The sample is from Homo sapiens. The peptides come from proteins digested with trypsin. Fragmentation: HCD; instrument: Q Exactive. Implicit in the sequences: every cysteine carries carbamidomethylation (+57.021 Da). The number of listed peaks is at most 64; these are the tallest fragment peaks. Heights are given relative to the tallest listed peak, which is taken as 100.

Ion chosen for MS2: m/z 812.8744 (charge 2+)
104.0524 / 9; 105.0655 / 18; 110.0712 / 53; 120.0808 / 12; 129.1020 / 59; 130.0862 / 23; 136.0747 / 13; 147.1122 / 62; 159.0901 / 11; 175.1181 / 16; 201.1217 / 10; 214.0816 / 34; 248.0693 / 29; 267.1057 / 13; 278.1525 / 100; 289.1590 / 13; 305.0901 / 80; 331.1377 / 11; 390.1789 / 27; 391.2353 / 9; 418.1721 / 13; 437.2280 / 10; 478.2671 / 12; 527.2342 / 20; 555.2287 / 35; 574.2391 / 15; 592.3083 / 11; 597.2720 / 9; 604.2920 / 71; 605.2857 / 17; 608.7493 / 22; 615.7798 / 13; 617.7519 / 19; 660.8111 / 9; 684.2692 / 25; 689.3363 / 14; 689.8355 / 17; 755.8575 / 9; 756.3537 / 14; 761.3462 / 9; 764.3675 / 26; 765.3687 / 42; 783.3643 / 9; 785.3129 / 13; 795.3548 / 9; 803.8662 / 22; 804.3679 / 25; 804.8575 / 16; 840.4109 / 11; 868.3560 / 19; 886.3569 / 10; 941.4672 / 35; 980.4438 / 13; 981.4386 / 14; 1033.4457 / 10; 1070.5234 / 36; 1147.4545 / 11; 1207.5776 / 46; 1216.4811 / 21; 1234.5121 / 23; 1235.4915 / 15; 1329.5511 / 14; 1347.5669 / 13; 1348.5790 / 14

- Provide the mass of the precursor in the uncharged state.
  1623.734 Da, the result of (m/z minus 1.00728) times 2.

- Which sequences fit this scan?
  SCGIHETTFNSIMK
Confidence: 0.99

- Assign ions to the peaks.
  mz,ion
104.0524,immonium M
110.0712,immonium H
120.0808,immonium F
129.1020,y1-H2O
130.0862,y1-NH3
147.1122,y1
201.1217,int. SI
248.0693,b2
267.1057,int. HE
278.1525,y2
305.0901,b3
390.1789,a4
391.2353,y3
418.1721,b4
478.2671,y4
527.2342,a5
555.2287,b5
574.2391,b10++
592.3083,y5
604.2920,y10++
608.7493,b11-H2O++
617.7519,b11++
684.2692,b6
689.3363,y12++
689.8355,y12++ isotope
785.3129,b7
803.8662,prec-H2O++
804.3679,prec-NH3++
840.4109,y7
868.3560,b8-H2O
886.3569,b8
941.4672,y8
1033.4457,b9
1070.5234,y9
1207.5776,y10
1216.4811,b11-H2O
1234.5121,b11
1347.5669,b12
1348.5790,b12 isotope